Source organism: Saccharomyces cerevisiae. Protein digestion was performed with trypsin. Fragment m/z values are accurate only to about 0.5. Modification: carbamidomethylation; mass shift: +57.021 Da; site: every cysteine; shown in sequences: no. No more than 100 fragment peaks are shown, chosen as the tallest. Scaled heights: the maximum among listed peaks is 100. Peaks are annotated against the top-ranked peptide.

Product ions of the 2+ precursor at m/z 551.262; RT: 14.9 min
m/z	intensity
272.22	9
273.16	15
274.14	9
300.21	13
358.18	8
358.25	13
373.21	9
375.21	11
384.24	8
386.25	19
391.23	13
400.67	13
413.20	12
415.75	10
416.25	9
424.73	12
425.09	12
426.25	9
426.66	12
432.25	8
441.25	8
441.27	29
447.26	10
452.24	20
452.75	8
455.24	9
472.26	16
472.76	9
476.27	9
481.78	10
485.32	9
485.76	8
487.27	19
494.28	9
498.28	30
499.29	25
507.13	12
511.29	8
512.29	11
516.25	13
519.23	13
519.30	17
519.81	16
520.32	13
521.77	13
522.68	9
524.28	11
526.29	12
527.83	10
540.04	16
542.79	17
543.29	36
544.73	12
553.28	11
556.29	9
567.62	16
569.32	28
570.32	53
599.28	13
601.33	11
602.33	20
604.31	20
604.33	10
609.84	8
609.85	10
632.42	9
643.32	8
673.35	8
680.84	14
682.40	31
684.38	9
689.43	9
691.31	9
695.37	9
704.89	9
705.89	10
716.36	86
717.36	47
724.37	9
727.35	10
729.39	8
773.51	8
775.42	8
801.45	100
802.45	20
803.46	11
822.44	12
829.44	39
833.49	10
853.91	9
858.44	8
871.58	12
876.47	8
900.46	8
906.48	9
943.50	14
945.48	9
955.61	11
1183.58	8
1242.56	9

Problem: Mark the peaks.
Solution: 441.27 (y3+); 498.28 (y4+); 569.32 (y5+); 716.36 (y6+); 829.44 (y7+); 943.50 (y8+); 472.26 (y8++); 273.16 (b3+); 386.25 (b4+); 604.31 (b6+); 516.25 (b5-NH3+); 643.32 (b7-H2O+); 358.25 (a4+); 717.36 (y6+ isotope)

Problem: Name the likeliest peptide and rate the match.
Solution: SANLM[+15.9949]AGHWV
Conf.: 99%

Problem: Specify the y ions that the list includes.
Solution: y3, y4, y5, y6, y7 and y8.

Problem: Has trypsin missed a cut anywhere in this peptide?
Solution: Zero missed sites.

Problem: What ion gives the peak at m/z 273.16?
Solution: The signal at m/z 273.16 corresponds to b3+, namely the first 3 residues (SAN), charge 1+.